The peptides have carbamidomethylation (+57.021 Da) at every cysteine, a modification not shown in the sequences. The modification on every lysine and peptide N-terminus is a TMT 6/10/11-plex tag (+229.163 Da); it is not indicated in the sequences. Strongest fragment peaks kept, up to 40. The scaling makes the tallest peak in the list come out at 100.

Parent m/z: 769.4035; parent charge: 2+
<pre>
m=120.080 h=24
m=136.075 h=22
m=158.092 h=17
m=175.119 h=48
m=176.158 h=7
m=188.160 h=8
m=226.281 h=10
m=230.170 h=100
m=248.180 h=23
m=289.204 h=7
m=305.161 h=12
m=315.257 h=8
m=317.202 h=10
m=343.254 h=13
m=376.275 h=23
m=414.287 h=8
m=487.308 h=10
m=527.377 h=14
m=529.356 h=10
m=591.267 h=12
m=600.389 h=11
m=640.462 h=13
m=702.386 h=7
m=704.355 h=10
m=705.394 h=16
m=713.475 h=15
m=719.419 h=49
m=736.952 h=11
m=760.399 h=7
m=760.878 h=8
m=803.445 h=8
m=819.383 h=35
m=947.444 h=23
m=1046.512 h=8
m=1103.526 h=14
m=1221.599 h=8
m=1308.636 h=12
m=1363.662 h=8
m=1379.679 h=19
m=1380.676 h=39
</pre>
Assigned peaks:
y1 +R 175.119
y6 719.419
y10 1221.599
b1 +S 317.202
b3 +NC 591.267
b4 +L 704.355
b5 +D 819.383
b6 +Q 947.444
b7 +V 1046.512
b8 +G 1103.526
b10 +LF 1363.662
y1-NH3 158.092
y2-NH3 305.161
y6-NH3 702.386
a1 289.204
precursor-H2O++ 760.399
precursor-NH3++ 760.878
imm F 120.080
tag ion 230.170
Best match: SNCLDQVGLFR (very strong, 99%)
Modified residues: only the fixed ones | Monoisotopic mass: 1536.7922 Da | Precursor mass error: +0.2 ppm | Protein's organism: Homo sapiens | Stretches of unproven order: N2-C3, L9-F10

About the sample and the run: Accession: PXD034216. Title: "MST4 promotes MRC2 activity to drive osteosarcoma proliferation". The sample originates from Homo sapiens. Experimental condition: strain: SaOS-2; material: osteosarcoma cells; tmt mix: MST4 overexpression and empty vector control, three replicates each. Protease for the digest: trypsin. Spectra from Orbitrap Fusion, fragmentation method HCD.